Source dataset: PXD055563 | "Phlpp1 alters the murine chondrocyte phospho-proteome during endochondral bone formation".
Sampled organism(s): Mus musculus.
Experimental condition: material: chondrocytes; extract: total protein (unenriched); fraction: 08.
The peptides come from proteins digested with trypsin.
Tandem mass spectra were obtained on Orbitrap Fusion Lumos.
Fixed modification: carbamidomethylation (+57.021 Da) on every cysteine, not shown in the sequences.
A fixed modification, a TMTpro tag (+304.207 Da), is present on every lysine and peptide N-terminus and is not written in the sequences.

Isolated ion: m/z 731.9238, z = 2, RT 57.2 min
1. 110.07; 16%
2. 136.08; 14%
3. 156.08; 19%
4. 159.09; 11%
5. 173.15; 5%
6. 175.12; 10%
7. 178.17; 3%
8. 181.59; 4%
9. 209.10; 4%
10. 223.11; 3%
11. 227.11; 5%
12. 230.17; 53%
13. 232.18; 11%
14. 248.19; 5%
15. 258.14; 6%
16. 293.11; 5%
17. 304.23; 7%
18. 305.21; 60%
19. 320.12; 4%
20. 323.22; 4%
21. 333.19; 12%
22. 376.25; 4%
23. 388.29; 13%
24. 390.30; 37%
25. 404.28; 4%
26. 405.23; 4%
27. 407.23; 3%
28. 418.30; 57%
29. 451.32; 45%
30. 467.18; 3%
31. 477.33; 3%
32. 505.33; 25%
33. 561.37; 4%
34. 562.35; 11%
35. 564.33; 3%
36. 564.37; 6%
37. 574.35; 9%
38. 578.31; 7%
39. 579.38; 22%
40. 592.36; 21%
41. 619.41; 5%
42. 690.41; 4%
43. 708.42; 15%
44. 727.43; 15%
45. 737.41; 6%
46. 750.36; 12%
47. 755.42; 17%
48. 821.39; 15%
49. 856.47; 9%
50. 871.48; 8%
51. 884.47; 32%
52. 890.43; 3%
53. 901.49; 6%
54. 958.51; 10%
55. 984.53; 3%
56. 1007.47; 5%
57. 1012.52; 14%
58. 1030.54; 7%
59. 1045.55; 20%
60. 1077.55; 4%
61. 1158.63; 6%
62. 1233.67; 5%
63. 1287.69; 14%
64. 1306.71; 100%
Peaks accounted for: 136.08 (Imm-Y); 293.11 (internal YE); 305.21 (cleaved tag); 390.30 (a1); 418.30 (b1); 451.32 (y1); 467.18 (internal SSYE); 477.33 (a2); 505.33 (b2); 561.37 (y2-H2O); 562.35 (y2-NH3); 564.37 (a3); 574.35 (b3-H2O); 579.38 (y2); 592.36 (b3); 690.41 (y3-H2O); 708.42 (y3); 727.43 (a4); 737.41 (b4-H2O); 755.42 (b4); 856.47 (a5); 871.48 (y4); 884.47 (b5); 958.51 (y5); 984.53 (a6); 1012.52 (b6); 1045.55 (y6)
Assignment: LSSYEQK (99%)
Modifications: only the fixed ones | Elemental formula: C53[13C]14H109N11[15N]4O20 | Cleavages seen: 6 of 6 | Protein: Transport and Golgi organization protein 1 homolog (Mia3, Q8BI84) | Protein positions: 1261-1267 | Species: Mus musculus | Precursor neutral mass: 1461.833 Da | Order taken from the database: none